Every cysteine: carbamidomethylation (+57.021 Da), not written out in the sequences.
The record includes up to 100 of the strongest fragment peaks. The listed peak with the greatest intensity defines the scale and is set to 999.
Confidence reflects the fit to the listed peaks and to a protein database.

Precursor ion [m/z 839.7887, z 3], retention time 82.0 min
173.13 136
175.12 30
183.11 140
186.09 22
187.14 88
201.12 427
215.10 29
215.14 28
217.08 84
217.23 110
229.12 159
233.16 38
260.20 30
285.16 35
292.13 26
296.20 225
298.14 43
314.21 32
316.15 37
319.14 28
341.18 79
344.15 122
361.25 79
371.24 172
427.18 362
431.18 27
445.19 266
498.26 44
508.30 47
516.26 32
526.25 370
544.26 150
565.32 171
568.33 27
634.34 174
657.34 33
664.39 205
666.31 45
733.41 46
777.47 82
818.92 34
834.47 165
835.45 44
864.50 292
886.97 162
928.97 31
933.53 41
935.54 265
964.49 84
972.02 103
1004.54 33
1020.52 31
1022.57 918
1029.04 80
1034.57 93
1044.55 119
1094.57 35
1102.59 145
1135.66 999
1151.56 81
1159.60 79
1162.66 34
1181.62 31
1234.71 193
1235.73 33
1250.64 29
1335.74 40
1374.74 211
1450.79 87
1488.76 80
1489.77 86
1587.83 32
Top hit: VTIFNGLGQVNPDKTVTVGSETIK
Est. probability: 99%
Close rivals: none found
Molecular formula: C111H185N29O37 | Precursor mass error: -1.7 ppm | Bond coverage: 15 of 23 | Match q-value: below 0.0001 | From protein: Dihydrolipoyl dehydrogenase (lpdA, A0AAX1K1Q3) | Protein's organism: Streptococcus mutans | Precursor neutral mass: 2516.344 Da | Order not shown by the fragments: V1-T2, G6-L7, G8-V10, P12-D13, G19-E21, I23-K24
Matched peaks: 173.13 -> a(2), 183.11 -> b(2)-H2O, 201.12 -> b(2), 260.20 -> y(2), 285.16 -> internal NGL, 296.20 -> b(3)-H2O, 314.21 -> b(3), 319.14 -> internal FNG, 341.18 -> internal PDK, 361.25 -> y(3), 634.34 -> y(6), 733.41 -> y(7), 834.47 -> y(8), 886.97 -> y(17)++, 933.53 -> y(9), 972.02 -> y(19)++, 1020.52 -> y(20)-NH3++, 1029.04 -> y(20)++, 1034.57 -> y(10), 1102.59 -> y(21)++, 1162.66 -> y(11), 1374.74 -> y(13), 1488.76 -> y(14), 1489.77 -> y(14) M+1
Probably mixed in: DIDTVISASIVGHPVR (2+), giving 175.12 -> y(1), 229.12 -> b(2), 344.15 -> b(3), 371.24 -> y(3), 445.19 -> b(4), 508.30 -> y(4), 544.26 -> b(5), 565.32 -> y(5), 657.34 -> b(6), 664.39 -> y(6), 777.47 -> y(7), 864.50 -> y(8), 935.54 -> y(9), 1022.57 -> y(10), 1135.66 -> y(11), 1450.79 -> y(14)

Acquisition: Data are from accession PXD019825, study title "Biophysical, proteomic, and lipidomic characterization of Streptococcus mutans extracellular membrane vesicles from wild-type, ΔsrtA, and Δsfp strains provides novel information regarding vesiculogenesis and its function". Sample species: Streptococcus mutans serotype C. Conditions of this sample: material: cytoplasmic membrane; medium: Terleckyj defined medium; genotype: sfp deletion. Cleavage enzyme: trypsin. Measured on Q Exactive HF.